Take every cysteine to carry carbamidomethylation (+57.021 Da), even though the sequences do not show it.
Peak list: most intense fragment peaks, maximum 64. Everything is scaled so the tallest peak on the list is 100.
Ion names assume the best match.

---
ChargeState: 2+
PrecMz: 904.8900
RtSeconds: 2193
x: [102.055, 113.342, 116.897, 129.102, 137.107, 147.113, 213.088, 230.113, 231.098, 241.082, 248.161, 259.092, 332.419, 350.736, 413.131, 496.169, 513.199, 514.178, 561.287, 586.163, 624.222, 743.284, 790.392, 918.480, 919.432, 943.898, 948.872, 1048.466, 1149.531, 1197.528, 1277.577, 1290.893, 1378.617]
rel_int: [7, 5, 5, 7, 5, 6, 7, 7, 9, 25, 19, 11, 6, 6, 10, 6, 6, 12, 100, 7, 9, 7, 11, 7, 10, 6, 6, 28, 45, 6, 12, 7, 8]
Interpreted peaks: 102.055 (a1) | 129.102 (y1-H2O) | 147.113 (y1) | 230.113 (internal TQ) | 231.098 (a2) | 241.082 (b2-H2O) | 248.161 (y2) | 259.092 (b2) | 413.131 (b4-H2O) | 514.178 (b5-H2O) | 561.287 (y5) | 743.284 (b7-H2O) | 790.392 (y7) | 919.432 (y8) | 1048.466 (y9) | 1149.531 (y10) | 1277.577 (y11) | 1378.617 (y12)
Ranking:
1) EEGDTQTEETQPSETK - 0.99
PTMs: none
Formula: C71H113N19O36
Mass error: +3.3 ppm
Matched intensity: 78%
Backbone bonds with an ion: 10 of 15
From protein: Eukaryotic translation initiation factor 2 subunit 2 (EIF2S2, P20042)
Residues: 27-42
Organism: Homo sapiens
Observed mass: 1807.765 Da
Order taken from the database: G3-D4, T10-Q11, P12-E14

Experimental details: Organism of origin: Homo sapiens. The sample: material: formalin-fixed paraffin-embedded tumor tissue; clinical group: diffuse large B-cell lymphoma; mixed: patient tumor and super-SILAC cell line standard; extract: tryptic peptides, strong anion exchange fractionation. Peptides were fragmented with HCD.